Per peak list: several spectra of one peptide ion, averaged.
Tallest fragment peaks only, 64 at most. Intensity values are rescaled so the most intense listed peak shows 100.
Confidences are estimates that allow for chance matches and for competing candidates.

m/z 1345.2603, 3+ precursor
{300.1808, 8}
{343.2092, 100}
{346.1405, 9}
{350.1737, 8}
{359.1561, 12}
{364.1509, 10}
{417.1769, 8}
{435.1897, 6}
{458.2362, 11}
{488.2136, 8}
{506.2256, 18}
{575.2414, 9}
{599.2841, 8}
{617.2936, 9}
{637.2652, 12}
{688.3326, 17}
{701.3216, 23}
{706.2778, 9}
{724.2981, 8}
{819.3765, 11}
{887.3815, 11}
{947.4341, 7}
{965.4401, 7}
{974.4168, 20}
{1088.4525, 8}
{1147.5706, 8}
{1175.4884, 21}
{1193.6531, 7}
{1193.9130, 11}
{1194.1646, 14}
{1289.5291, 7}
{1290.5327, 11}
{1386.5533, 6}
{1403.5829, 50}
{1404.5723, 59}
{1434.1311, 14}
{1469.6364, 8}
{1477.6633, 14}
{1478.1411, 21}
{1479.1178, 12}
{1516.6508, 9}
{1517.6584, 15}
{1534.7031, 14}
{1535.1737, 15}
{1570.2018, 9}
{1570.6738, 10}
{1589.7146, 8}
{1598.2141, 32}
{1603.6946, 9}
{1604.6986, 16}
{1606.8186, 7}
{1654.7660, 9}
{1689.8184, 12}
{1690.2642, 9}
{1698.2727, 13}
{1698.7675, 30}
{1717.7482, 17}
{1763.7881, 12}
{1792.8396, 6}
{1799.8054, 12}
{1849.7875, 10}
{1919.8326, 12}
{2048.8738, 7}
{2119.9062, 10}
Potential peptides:
- FDTAAMSIGALSPEAHEALAEAMN[+0.9840]SIGGN[+0.9840]SNSGEGGEDPAR	98%
Chemical formula: C165H257N47O67S2
Intensity explained: 53%
Source protein: Glutamate synthase [NADPH] large chain (gltB, P09831)
Organism: Escherichia coli
Order taken from the database: F1-T3, I8-G9, L11-P13, E14-A18, L19-N24, G33-E34, G35-E37, P39-R41
Identified fragments:
y3: 343.2092
b3-H2O: 346.1405
DTAA internal: 359.1561
b3: 364.1509
b4-H2O: 417.1769
b4: 435.1897
y4: 458.2362
b5-H2O: 488.2136
b5: 506.2256
b6: 637.2652
y7: 701.3216
b7-H2O: 706.2778
b7: 724.2981
b8-H2O: 819.3765
y9: 887.3815
b10-H2O: 947.4341
b10: 965.4401
y10: 974.4168
y11: 1088.4525
b12-H2O: 1147.5706
y12: 1175.4884
y13: 1290.5327
y28++: 1386.5533
y15: 1404.5723
y30-H2O++: 1469.6364
y16: 1517.6584
y31++: 1535.1737
y32++: 1570.6738
y17: 1604.6986
y35-H2O++: 1690.2642
b18: 1799.8054

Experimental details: The sample was obtained from Escherichia coli. How were the ions fragmented? By HCD.